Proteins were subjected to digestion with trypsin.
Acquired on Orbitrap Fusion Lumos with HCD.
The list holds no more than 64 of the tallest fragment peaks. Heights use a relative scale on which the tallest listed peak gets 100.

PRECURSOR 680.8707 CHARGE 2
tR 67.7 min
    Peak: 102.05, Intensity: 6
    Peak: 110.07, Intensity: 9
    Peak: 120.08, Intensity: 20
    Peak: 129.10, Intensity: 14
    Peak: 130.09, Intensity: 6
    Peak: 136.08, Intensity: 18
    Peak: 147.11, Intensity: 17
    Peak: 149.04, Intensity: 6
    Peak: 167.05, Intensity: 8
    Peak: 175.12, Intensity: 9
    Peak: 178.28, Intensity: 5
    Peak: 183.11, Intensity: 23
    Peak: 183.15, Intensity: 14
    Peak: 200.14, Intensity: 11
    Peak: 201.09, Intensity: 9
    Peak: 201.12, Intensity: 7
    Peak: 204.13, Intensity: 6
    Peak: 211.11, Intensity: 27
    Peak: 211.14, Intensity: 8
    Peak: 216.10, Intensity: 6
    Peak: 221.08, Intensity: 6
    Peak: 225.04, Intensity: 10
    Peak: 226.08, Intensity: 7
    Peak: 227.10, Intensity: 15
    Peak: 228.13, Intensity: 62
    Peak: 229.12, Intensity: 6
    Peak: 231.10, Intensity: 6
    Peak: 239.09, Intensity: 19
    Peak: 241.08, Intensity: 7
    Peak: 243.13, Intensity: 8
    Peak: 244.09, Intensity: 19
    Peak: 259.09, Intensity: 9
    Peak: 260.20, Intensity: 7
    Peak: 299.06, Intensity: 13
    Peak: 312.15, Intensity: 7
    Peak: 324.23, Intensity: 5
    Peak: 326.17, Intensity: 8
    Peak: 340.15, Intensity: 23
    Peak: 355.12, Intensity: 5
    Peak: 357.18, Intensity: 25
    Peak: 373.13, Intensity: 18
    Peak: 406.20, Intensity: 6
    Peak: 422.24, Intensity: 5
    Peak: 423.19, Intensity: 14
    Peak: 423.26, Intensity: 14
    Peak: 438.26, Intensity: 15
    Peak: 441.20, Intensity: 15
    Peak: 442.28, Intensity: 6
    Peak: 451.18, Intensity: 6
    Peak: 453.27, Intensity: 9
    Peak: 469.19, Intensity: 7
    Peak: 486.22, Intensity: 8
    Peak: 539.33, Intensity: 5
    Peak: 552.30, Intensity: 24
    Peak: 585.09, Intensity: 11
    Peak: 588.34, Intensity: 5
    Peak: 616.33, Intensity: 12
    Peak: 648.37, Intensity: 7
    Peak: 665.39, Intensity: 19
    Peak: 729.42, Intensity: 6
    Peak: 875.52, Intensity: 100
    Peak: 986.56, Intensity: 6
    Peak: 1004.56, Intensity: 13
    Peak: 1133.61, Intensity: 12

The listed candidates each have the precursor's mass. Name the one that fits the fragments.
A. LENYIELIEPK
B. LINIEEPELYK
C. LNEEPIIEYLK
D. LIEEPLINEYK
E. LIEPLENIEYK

Choose C, LNEEPIIEYLK. Ion types: b and y; matched: 4 for A, 3 for B, 12 for C, 1 for D and 3 for E.

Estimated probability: 99%
Annotation:
875.52,y7
228.13,b2
211.11,b2-NH3
357.18,b3
552.30,y4
340.15,b3-NH3
244.09,int NE
665.39,y5
373.13,int NEE
136.08,Y immonium
147.11,y1
438.26,y7^2
227.10,int EP
183.15,int PI-CO
423.26,y3
129.10,y1-H2O
1004.56,y8
1133.61,y9
616.33,int PIIEY
200.14,a2
453.27,int EPII
259.09,int EE
211.14,int PI
486.22,b4
243.13,int IE
241.08,int EE-H2O
260.20,y2
469.19,b4-NH3
226.08,int NE-H2O
216.10,int NE-CO
130.09,y1-NH3
986.56,y8-H2O
102.05,E immonium
406.20,int IEY
729.42,int PIIEYL
231.10,int EE-CO
355.12,int NEE-H2O
324.23,int PII